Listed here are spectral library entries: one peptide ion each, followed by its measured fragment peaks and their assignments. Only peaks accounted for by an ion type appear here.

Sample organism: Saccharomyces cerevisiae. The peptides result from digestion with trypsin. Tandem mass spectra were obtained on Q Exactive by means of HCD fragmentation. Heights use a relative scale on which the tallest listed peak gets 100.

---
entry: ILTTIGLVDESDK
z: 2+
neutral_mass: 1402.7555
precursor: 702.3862
mz: [199.18,215.14,227.17,349.17,411.26,593.24,692.31,862.42,975.50,1177.58]
intensity: [81,11,49,12,11,39,36,100,18,43]
label: ["a2","internal LT","b2","y3","b4-H2O","y5","y6","y8","y9","y11"]
Conf.: very strong, 99%